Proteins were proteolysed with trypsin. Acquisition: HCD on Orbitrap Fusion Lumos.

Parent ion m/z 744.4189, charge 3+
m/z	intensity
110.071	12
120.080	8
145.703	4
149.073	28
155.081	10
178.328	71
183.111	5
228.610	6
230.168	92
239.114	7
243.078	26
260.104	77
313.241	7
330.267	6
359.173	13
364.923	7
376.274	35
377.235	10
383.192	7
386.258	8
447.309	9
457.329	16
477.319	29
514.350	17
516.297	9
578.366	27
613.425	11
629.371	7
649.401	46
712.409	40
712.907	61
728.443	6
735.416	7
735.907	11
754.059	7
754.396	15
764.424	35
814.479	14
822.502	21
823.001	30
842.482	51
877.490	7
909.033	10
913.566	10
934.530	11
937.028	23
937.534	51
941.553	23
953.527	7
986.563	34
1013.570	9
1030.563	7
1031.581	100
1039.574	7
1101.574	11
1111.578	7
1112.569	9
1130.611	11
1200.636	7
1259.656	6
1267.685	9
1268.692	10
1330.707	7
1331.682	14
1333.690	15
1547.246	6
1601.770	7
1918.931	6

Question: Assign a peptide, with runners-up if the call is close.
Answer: MQVGGDGVK[+229.1629]VPGIDATTK[+229.1629], 0.99

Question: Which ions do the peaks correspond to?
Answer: 230.168 intact tag, 243.078 b2-NH3, 260.104 b2, 359.173 b3, 376.274 y1, 383.192 int(PGID), 477.319 y2, 514.350 int(GVK[+229.1629]), 516.297 y8++, 578.366 y3, 649.401 y4, 764.424 y5, 822.502 y12++, 823.001 y12++ isotope, 934.530 y7, 937.028 y15++, 986.563 y16++, 1013.570 y8-H2O, 1031.581 y8, 1101.574 b9, 1200.636 b10

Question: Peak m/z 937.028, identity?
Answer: m/z 937.028 is y15++: the last 15 residues (GGDGVKVPGIDATTK), charge 2+.